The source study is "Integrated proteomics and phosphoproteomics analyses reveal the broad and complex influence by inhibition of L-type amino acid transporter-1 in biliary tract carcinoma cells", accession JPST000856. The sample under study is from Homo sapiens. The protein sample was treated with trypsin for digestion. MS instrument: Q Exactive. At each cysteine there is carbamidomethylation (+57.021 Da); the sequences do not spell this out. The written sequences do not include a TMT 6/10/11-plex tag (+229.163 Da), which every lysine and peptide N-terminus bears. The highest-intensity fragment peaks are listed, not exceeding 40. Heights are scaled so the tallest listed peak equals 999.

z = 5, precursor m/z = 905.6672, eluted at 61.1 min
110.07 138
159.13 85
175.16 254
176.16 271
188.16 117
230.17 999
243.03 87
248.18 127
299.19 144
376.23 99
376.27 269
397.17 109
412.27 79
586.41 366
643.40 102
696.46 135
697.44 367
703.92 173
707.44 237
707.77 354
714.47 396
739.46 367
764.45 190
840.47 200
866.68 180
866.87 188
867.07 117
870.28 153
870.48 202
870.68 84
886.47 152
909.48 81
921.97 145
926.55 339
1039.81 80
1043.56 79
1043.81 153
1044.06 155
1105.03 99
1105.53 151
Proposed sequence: S[Phospho]LENETLNKEEDCHS[Phospho]PTSKPPKPDQPLK
Conf.: moderate
Next best: S[Phospho]LENETLNKEEDCHSPTS[Phospho]KPPKPDQPLK, very weak; S[Phospho]LENETLNKEEDCHSPT[Phospho]SKPPKPDQPLK, very weak
These differ only in where the modification sits.
Protein: Eukaryotic translation initiation factor 4B (EIF4B, P23588)
Species: Homo sapiens
Annotation (first sequence):
110.07 138 H immonium
159.13 85 ?
175.16 254 ?
176.16 271 ?
188.16 117 ?
230.17 999 tag ion
243.03 87 ?
248.18 127 ?
299.19 144 ?
376.23 99 ?
376.27 269 y_1
397.17 109 b_1
412.27 79 b_2-H3PO4
586.41 366 y_3
643.40 102 PTSK internal
696.46 135 y_4-H2O
697.44 367 y_4-NH3
703.92 173 ?
707.44 237 y_13+++
707.77 354 y_13+++ isotope
714.47 396 y_4
739.46 367 y_9++
764.45 190 PPKPD internal
840.47 200 ?
866.68 180 ?
866.87 188 ?
867.07 117 ?
870.28 153 ?
870.48 202 ?
870.68 84 ?
886.47 152 ?
909.48 81 ?
921.97 145 b_12-H3PO4++
926.55 339 y_6
1039.81 80 ?
1043.56 79 ?
1043.81 153 ?
1044.06 155 ?
1105.03 99 ?
1105.53 151 ?